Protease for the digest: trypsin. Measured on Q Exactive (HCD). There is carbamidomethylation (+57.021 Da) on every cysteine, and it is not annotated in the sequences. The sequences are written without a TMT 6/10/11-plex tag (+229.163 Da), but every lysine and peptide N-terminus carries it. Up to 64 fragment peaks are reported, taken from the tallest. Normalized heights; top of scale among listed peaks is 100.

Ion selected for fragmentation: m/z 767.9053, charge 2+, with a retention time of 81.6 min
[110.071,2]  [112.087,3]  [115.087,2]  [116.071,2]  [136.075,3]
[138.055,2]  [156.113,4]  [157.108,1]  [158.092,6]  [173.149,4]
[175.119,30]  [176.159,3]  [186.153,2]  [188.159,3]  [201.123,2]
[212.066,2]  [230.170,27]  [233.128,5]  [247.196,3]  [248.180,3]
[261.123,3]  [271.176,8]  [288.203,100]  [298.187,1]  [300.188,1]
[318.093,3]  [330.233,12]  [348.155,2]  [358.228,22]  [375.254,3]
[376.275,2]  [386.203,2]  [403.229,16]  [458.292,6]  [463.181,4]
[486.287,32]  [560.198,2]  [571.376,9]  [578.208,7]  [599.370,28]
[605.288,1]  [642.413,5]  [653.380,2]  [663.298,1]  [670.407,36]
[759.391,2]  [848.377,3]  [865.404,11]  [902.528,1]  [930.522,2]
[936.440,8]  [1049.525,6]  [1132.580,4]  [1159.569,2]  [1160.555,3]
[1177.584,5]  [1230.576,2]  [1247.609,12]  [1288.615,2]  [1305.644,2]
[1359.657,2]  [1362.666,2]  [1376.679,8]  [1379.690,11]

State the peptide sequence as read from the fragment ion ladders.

Precursor (2+) at m/z 767.9053: neutral mass 1533.796 Da.

y ions in order from the C-terminus, measured from water plus a proton (19.018):
y1 175.119: +156.101 = R
y2 288.203: +113.084 = L/I
y3 403.229: +115.026 = D
y5 605.288: +202.059 = possibly A + M, or D + S
y7 865.404: +260.116 = possibly L/I + M(+15.99), or P + Y
y8 936.440: +71.036 = A
y9 1049.525: +113.085 = L/I
y10 1177.584: +128.059 = Q
Spacing between the final y ion and MH+: 357.22 = Q with the terminal +229.16

b series, read from the N-terminus, beginning at a proton (1.007):
b1 358.228: +357.221 = Q with the terminal +229.16
b2 486.287: +128.059 = Q
b3 599.370: +113.083 = L/I
b4 670.407: +71.037 = A
b6 930.522: +260.115 = possibly L/I + M(+15.99), or P + Y
b8 1132.580: +202.058 = possibly A + M, or D + S
b9 1247.609: +115.029 = D
How far from the last b ion to MH+ minus water? 269.18 = possibly L/I + R

The steps fix QQLA[gap 260.115][gap 202.058]DLR, where a mass stands for residues that they leave open. Leu and Ile weigh the same, so both are written L.

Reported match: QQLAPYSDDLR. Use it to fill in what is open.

260.115 = PY (calculated 260.116)
202.058 = SD (calculated 202.059)
Peptide mass: 1533.799 Da (calculated).

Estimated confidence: very high, 99%
Explained peaks: 288.203 y(2), 670.407 b(4), 486.287 b(2), 175.119 y(1), 599.370 b(3), 230.170 tag ion, 358.228 b(1), 403.229 y(3), 330.233 a(1), 1247.609 b(9), 865.404 y(7), 571.376 a(3), 271.176 y(2)-NH3, 936.440 y(8), 578.208 int(PYSDD), 158.092 y(1)-NH3, 1049.525 y(9), 458.292 a(2), 1177.584 y(10), 642.413 a(4), 233.128 int(PY-CO), 1132.580 b(8), 463.181 int(PYSD), 261.123 int(PY), 318.093 int(SDD), 1160.555 y(10)-NH3, 112.087 R-NH3 immonium, 848.377 y(7)-NH3, 136.075 Y immonium, 930.522 b(6), 653.380 b(4)-NH3, 759.391 parent-NH3++, 348.155 int(PYS), 386.203 y(3)-NH3, 1159.569 y(10)-H2O, 1230.576 b(9)-NH3, 902.528 a(6), 157.108 y(1)-H2O, 605.288 y(5)